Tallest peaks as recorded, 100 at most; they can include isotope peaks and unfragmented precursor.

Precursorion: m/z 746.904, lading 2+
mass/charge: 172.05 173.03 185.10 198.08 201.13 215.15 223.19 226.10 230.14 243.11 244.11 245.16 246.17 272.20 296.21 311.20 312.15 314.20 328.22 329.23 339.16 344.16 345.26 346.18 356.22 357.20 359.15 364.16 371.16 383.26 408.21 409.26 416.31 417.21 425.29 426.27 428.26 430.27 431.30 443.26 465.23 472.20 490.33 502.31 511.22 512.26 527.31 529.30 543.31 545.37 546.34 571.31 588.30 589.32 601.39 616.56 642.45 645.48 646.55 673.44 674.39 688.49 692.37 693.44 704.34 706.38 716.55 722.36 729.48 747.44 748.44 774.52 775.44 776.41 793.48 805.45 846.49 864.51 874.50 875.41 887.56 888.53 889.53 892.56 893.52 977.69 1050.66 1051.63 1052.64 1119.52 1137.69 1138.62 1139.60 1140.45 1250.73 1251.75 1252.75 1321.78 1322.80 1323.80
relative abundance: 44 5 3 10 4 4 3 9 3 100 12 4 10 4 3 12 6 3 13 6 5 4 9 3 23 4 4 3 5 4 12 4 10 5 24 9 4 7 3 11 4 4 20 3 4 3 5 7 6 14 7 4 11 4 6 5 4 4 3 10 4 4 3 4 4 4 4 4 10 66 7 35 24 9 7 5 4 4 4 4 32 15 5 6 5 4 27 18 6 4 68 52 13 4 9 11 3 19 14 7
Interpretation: [Carbamyl]-QAISYITQEAVVK, probability 0.90
PTMs: carbamylation on the N-terminus; Elemental formula: C66H109N17O22; Theoretical neutral mass: 1491.7933 Da; Share of listed intensity explained: 56%; Backbone bonds with an ion: 11 of 12; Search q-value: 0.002
Peak labels: b1 = 172.05, a2 = 215.15, b2-17 = 226.10, b2 = 243.11, y2 = 246.17, a3 or y3-17 = 328.22, b3-17 = 339.16, y3 = 345.26, b3 = 356.22, b3+i = 357.20, y4 = 416.31, b4-18 = 425.29, b4 = 443.26, y5-18 = 527.31, y5 = 545.37, b5-18 = 588.30, y6 = 673.44, y6+i = 674.39, y7 = 774.52, y8 = 887.56, y8+i = 888.53, y9 = 1050.66, y9+i = 1051.63, y10 = 1137.69, y10+i = 1138.62, y11 = 1250.73, y12 = 1321.78, y12+i = 1322.80

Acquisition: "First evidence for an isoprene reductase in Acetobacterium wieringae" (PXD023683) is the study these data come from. Experimental condition: organism: enrichment culture (Acetobacterium wieringae and Comamonas sp.); material: cells; medium: H2/bicarbonate minimal medium; treatment: no isoprene; time: 10 days. Digestion protease: trypsin. Fragmentation was carried out by HCD, with Orbitrap Fusion Lumos as the instrument. Fragment m/z values are accurate only to about 0.5.